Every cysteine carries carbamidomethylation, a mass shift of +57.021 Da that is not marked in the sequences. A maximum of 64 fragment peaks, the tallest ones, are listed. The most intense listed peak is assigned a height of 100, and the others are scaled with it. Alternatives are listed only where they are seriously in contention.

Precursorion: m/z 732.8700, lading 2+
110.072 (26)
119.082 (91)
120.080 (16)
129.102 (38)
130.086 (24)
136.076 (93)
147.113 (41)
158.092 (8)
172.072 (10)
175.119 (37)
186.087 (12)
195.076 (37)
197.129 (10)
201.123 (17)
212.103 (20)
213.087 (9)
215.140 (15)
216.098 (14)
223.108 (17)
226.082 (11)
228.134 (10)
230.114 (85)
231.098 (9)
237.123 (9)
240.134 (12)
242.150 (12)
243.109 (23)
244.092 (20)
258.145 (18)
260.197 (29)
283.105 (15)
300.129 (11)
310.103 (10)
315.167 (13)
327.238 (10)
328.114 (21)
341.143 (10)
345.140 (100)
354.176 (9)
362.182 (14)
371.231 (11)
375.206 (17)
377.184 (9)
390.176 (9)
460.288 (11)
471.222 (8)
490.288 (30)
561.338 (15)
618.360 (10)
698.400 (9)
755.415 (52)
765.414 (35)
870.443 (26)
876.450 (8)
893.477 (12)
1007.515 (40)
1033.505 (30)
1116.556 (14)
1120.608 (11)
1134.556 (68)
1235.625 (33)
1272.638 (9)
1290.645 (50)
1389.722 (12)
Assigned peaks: [(120.080, "imm(F)"), (129.102, "y1-H2O"), (130.086, "y1-NH3"), (147.113, "y1"), (212.103, "b2-H2O"), (213.087, "b2-NH3"), (230.114, "b2"), (260.197, "y2"), (328.114, "b3-NH3"), (345.140, "b3"), (371.231, "y3-H2O"), (377.184, "FQT internal"), (390.176, "NQF internal"), (471.222, "QDIN internal"), (490.288, "y4"), (765.414, "y6"), (876.450, "y7-NH3"), (893.477, "y7"), (1007.515, "y8"), (1120.608, "y9"), (1235.625, "y10")]
Candidate: TQDINQFQTEIK - confident, 99%
Mods: none
Molecular formula: C63H101N17O23
Precursor error: -0.1 ppm
Intensity explained: 39%
Observed mass: 1463.725 Da
Order not shown by the fragments: T1-Q2, F7-Q8, T9-E10

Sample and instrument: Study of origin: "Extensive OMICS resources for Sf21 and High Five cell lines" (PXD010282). Species in the dataset: Spodoptera frugiperda and Trichoplusia ni. Recorded for this sample: strain: Sf21; material: cells; extract: tryptic peptides, high pH reversed-phase prefractionated; method: MaxQuant Andromeda peak list, HCD FTMS. Proteolysis was carried out with trypsin. Fragment m/z values are singly charged equivalents where a charge could be assigned, and as recorded otherwise.